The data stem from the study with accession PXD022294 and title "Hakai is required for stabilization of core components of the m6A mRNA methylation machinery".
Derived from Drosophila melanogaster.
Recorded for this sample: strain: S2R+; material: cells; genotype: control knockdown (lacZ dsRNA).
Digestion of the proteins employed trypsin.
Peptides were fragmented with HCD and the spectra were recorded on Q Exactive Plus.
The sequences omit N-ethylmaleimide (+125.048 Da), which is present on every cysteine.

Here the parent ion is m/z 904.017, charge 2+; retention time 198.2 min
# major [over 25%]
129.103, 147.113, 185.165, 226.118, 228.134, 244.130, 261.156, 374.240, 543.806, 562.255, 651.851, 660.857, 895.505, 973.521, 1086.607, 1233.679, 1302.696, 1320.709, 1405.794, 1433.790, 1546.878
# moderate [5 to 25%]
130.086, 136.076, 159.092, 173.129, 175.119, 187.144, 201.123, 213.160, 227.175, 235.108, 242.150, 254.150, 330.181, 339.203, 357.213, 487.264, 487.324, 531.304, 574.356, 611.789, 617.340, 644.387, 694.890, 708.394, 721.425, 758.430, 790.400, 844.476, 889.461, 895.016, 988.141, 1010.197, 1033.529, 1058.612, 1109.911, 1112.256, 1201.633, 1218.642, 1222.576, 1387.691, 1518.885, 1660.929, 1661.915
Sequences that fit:
1. RFQVLNSQIFSILNK - 0.99
Intensity explained: 78%
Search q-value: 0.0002
Observed mass: 1806.019 Da
Stretches of unproven order: R1-V4, S7-Q8
Peak identities: y1 at 147.113, y2 at 261.156, y3 at 374.240, y4 at 487.324, y5 at 574.356, y6 at 721.425, b4 at 531.304, b5 at 644.387, b6 at 758.430, b8 at 973.521, b8^2 at 487.264, b9 at 1086.607, b9^2 at 543.806, b10 at 1233.679, b10^2 at 617.340, b11 at 1320.709, b11^2 at 660.857, b12 at 1433.790, b13 at 1546.878, b14 at 1660.929, y1-H2O at 129.103, y1-NH3 at 130.086, y2-NH3 at 244.130, y3-NH3 at 357.213, b11-H2O at 1302.696, b11-H2O^2 at 651.851, b12-H2O^2 at 708.394, a9 at 1058.612, a12 at 1405.794, a13 at 1518.885, precursor-H2O^2 at 895.016, precursor-NH3^2 at 895.505, int. SI-CO at 173.129, int. VL-CO at 185.165, int. SI at 201.123, int. VL at 213.160, int. IL at 227.175, int. QV at 228.134, int. FS at 235.108, int. QI at 242.150